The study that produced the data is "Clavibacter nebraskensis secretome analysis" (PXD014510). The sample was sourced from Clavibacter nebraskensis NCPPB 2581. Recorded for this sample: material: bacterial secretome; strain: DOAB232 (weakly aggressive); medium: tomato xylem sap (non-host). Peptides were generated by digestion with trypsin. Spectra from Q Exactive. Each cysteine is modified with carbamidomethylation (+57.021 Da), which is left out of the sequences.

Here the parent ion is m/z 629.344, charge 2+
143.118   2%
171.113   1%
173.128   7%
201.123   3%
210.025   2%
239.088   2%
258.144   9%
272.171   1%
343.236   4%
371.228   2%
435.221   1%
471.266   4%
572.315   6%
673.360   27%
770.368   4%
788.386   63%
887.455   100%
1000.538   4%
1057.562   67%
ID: SIGIVDTTGAAPR
Certainty: confident, 99%
Modified residues: none
Chemical formula: C53H92N16O19
Explained intensity: 97%
Cleavages seen: 8 of 12
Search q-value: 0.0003
Protein match: Secreted 5'-nucleotidase (CMN_01095, A0AAI8ZHI1)
Position in protein: 558-570
Residues whose order the peaks leave open: S1-I2, G9-A11, P12-R13
Ion assignments:
143.118 → int(IG-CO)
171.113 → int(IG)
173.128 → a2
201.123 → b2
258.144 → b3
272.171 → y2
371.228 → b4
435.221 → y9-H2O²⁺
471.266 → y5
572.315 → y6
673.360 → y7
770.368 → y8-H2O
788.386 → y8
887.455 → y9
1000.538 → y10
1057.562 → y11